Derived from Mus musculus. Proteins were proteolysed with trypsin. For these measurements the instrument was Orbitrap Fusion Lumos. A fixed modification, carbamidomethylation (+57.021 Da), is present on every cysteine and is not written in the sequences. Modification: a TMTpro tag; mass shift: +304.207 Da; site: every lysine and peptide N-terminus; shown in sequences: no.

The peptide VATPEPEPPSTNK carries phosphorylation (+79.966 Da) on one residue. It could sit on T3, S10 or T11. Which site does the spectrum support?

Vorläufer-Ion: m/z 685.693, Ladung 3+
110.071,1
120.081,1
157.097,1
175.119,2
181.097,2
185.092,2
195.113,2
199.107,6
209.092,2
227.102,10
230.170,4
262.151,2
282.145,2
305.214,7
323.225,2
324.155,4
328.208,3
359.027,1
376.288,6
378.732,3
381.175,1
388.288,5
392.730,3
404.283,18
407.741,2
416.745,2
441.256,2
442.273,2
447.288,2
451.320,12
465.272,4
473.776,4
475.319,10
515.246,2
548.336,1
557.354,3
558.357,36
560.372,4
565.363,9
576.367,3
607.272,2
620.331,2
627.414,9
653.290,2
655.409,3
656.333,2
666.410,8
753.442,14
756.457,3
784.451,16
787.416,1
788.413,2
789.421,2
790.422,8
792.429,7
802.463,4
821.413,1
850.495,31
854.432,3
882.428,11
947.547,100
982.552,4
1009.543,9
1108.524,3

T3 is the modified position, so the peptide reads VAT[+79.9663]PEPEPPSTNK. For y4 at 753.442, y5 at 850.495 and y6 at 947.547, T3 gives a match and placement on S10 gives none. Judged by y4 at 753.442, y5 at 850.495 and y6 at 947.547, the fit is to T3 and not to T11.

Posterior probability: 99%
Ion assignments:
internal PS-CO: 157.10
internal PS: 185.09
internal PP: 195.11
internal PE-CO: 199.11
internal PE-H2O: 209.09
internal PE: 227.10
internal PPS: 282.15
whole tag: 305.21
internal PEP: 324.16
a1: 376.29
b1: 404.28
y5-H2O^2+: 416.75
y1: 451.32
y6-H2O^2+: 465.27
b2: 475.32
y2-NH3: 548.34
b3-H3PO4: 558.36
y2: 565.36
b4-H3PO4: 655.41
b3: 656.33
y3: 666.41
y4: 753.44
b5-H3PO4: 784.45
y5: 850.50
a5: 854.43
b5: 882.43
y6: 947.55
b7: 1108.52